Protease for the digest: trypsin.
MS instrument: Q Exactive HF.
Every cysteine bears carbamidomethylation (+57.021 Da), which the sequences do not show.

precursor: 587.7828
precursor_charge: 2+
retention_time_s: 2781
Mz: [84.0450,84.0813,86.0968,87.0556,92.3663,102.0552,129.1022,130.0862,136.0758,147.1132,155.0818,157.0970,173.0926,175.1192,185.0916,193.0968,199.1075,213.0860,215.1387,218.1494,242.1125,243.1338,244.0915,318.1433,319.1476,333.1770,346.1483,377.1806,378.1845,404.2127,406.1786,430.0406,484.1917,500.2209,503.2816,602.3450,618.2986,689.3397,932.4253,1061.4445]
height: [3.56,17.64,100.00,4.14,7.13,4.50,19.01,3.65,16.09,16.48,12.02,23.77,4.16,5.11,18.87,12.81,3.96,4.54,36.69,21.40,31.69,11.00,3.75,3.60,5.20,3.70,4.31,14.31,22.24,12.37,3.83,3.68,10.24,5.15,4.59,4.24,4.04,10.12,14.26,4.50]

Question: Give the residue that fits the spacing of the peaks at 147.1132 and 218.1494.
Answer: The peaks are 71.0362 apart, matching alanine (A) with residue mass 71.0371.

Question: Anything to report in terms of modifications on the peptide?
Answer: No reportable modification.

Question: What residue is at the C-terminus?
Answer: K, lysine.

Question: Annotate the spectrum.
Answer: 84.05 -> immonium E-H2O, 84.08 -> immonium K-NH3, 86.10 -> immonium L/I, 87.06 -> immonium N, 102.06 -> immonium E, 129.10 -> y(1)-H2O, 130.09 -> y(1)-NH3, 147.11 -> y(1), 215.14 -> a(2), 218.15 -> y(2), 243.13 -> b(2), 244.09 -> EN internal, 333.18 -> y(3), 404.21 -> y(4), 503.28 -> y(5), 618.30 -> y(6), 689.34 -> y(7), 932.43 -> y(9)

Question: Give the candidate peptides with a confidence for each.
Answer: IENEADVADAK
Confidence: secure, 99%